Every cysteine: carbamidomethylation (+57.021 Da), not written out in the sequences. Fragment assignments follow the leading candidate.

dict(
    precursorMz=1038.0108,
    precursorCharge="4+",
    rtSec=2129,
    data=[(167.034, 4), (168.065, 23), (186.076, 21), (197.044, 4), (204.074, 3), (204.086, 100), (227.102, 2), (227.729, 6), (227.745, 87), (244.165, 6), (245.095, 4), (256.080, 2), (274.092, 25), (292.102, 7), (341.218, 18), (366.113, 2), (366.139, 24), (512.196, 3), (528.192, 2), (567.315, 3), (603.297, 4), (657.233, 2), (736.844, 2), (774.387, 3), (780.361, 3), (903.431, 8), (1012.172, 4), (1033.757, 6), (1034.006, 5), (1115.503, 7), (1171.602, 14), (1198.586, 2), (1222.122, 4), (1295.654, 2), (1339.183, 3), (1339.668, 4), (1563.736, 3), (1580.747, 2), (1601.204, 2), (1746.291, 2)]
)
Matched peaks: y2 (244.17), y3 (341.22), y5 (567.32), b14 2+ (736.84), b8 (774.39), b15 2+ (780.36), b9 (903.43), y29 3+ (1012.17), parent-NH3 4+ (1033.76), parent-NH3 4+ iso1 (1034.01), b11 (1115.50), y23 2+ (1171.60), y24 2+ (1222.12), y25 2+ (1295.65), y26 2+ (1339.18), b30-NH3 2+ (1563.74)
Possible sequences:
1. APSHQGPVEPDPM(ox)LSFTPVTLQSRPEPSSGDGAPVPEPPK (probable, 90%)
Chemical formula: C182H282N48O61S
Monoisotopic mass: 4148.0161 Da
Precursor error: -0.5 ppm
Explained intensity: 21%
Cleavages seen: 10 of 39
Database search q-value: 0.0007
Observed mass: 4148.014 Da

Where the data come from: The digest was prepared with trypsin. The fragmentation method was HCD.